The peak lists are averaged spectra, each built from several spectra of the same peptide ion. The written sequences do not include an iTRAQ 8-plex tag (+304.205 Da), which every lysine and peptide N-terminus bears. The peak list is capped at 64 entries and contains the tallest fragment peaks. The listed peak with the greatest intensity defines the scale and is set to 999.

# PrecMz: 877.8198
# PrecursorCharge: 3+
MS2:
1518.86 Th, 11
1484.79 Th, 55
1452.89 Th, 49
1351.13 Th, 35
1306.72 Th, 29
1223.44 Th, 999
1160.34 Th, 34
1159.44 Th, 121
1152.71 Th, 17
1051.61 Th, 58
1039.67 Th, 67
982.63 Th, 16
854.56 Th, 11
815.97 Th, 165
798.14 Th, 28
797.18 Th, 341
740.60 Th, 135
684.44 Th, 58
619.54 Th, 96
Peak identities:
982.63 y(9)
1039.67 y(10)
1152.71 y(11)
619.54 b(7)^2
740.60 b(9)^2
797.18 b(10)^2
1051.61 b(15)^2
1159.44 b(17)^2
1223.44 b(18)^2
Proposed sequence: KAEAGGDELLGLPLESQQPA [very likely]
Mods: only the fixed ones | Chemical formula: C101[13C]14H191N29[15N]2O38 | Theoretical neutral mass: 2630.4377 Da | Bond coverage: 7 of 19 | Taxon: Arabidopsis thaliana | Order taken from the database: K1-D7, E8-L9, L12-E15, S16-Q17, P19-A20

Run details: The sample was taken from Arabidopsis thaliana. Precursors were fragmented using CID. Low-resolution MS/MS; allow 0.5 m/z on fragment masses.